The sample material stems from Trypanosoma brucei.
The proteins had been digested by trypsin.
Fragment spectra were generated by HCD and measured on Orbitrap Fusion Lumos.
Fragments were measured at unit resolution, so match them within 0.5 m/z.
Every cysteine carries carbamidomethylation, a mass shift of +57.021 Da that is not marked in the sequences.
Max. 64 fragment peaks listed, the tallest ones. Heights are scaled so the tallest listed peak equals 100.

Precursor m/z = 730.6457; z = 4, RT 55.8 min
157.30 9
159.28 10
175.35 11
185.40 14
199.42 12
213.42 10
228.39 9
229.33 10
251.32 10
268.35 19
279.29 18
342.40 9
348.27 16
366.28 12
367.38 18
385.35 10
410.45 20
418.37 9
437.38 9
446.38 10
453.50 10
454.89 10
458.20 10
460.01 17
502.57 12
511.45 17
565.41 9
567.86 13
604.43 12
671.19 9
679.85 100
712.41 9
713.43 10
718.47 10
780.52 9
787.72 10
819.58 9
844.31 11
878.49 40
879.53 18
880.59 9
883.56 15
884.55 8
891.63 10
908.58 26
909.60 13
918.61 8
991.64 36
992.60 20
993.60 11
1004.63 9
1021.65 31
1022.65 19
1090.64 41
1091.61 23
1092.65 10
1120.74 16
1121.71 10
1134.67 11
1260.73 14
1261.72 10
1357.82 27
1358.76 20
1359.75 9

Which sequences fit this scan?
- GVATVHNTQLVLLDTPGIVICNGEKDR 99%

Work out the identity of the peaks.
157.30 -> b2 or y1-H2O, 175.35 -> y1, 228.39 -> b3, 418.37 -> y3, 454.89 -> b9++, 511.45 -> b10++, 565.41 -> b6, 604.43 -> y5, 718.47 -> y6, 780.52 -> b8, 787.72 -> y14++, 844.31 -> y15++, 878.49 -> y7, 879.53 -> y7 isotope, 891.63 -> y16-H2O++ or b9-NH3, 908.58 -> b9, 909.60 -> b9 isotope, 991.64 -> y8, 992.60 -> y8 isotope, 1004.63 -> b10-NH3, 1021.65 -> b10 or b20++, 1090.64 -> y9, 1091.61 -> y9 isotope, 1120.74 -> b11, 1121.71 -> b11 isotope, 1260.73 -> y11, 1261.72 -> y11 isotope, 1357.82 -> y12, 1358.76 -> y12 isotope

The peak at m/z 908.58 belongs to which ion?
Ion: b9. m/z: 908.58. Corresponds to the first 9 residues (GVATVHNTQ), charge 1+.

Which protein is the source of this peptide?
G domain-containing protein (Tb11.03.0660, Q387K3), residues 133 to 159.

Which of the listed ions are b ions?
b3, b6, b8, b9, b10 and b11.

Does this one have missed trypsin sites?
1 skipped, after K25.